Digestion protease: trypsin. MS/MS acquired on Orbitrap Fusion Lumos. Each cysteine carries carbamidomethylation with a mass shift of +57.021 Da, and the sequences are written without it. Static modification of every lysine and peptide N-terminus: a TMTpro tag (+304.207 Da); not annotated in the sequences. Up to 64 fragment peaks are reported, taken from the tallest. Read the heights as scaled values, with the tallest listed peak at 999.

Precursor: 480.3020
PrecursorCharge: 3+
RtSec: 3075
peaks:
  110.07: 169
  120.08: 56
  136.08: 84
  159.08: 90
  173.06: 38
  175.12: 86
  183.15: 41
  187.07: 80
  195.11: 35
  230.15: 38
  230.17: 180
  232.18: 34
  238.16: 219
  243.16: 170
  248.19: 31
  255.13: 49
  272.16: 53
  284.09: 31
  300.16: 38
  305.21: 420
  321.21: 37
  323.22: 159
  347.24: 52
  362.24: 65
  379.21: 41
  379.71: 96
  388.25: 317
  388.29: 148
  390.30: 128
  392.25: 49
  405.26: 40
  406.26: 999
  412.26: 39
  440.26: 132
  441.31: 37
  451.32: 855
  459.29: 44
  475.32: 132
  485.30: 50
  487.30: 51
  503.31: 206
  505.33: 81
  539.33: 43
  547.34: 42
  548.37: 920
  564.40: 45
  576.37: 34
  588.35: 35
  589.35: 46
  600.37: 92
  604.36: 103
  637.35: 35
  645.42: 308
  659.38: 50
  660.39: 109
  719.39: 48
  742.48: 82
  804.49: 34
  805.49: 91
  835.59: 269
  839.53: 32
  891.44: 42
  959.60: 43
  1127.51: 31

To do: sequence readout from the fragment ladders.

Precursor (3+) at m/z 480.3020: neutral mass 1437.884 Da.

y series, read from the C-terminus, starting from water plus a proton (19.018):
y1 451.32: +432.30 = K(+304.21)
y2 548.37: +97.05 = P
y3 645.42: +97.05 = P
y4 742.48: +97.06 = P
y5 839.53: +97.05 = P
From the end of the y ladder to the whole peptide (MH+): 599.36 = a gap that this step does not resolve

b ladder (N-terminus first), start = proton (1.007):
b1 406.26: +405.25 = T with the terminal +304.21
b2 503.31: +97.05 = P
b3 600.37: +97.06 = P

TPPPPPPK matches; calculated mass 1437.884 Da.

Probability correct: 0.99
Fragment assignments: 195.11 (internal-PP), 305.21 (cleaved tag), 406.26 (b1), 451.32 (y1), 475.32 (a2), 485.30 (b2-H2O), 503.31 (b2), 548.37 (y2), 600.37 (b3), 645.42 (y3), 742.48 (y4), 839.53 (y5)